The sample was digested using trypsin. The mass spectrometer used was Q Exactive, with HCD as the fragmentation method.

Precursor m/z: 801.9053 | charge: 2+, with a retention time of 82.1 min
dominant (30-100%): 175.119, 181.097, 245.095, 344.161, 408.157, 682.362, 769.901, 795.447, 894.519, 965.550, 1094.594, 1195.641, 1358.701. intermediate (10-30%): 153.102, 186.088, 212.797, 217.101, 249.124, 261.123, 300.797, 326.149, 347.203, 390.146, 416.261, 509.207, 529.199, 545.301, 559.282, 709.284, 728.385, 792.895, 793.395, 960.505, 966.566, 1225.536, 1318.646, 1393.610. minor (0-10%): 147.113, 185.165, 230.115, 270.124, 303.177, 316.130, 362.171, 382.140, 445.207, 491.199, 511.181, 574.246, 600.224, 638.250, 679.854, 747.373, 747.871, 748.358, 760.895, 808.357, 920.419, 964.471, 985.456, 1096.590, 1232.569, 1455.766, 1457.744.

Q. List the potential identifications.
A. M[Oxidation]PYTEAVIHEIQR (99%)

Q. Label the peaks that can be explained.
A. 175.12 = y1, 181.10 = b2-CH4SO, 217.10 = a2, 245.10 = b2, 261.12 = int PY, 303.18 = y2, 344.16 = b3-CH4SO, 362.17 = int PYT, 390.15 = b3-H2O, 408.16 = b3, 416.26 = y3, 445.21 = b4-CH4SO, 491.20 = b4-H2O, 509.21 = b4, 545.30 = y4, 574.25 = b5-CH4SO, 638.25 = b5, 679.85 = y11^2, 682.36 = y5, 709.28 = b6, 728.39 = y12^2, 769.90 = prec-CH4SO^2, 792.90 = prec-H2O^2, 793.40 = prec-NH3^2, 795.45 = y6, 808.36 = b7, 894.52 = y7, 965.55 = y8, 1094.59 = y9, 1195.64 = y10, 1358.70 = y11, 1455.77 = y12

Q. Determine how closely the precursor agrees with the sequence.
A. Calc. m/z 801.9009, error +5.5 ppm.

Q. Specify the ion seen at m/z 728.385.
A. The peak at m/z 728.385 comes from y12^2, that is, the last 12 residues (PYTEAVIHEIQR), charge 2+.

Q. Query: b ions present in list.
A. b2, b3, b4, b5, b6 and b7.

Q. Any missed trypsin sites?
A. It has none.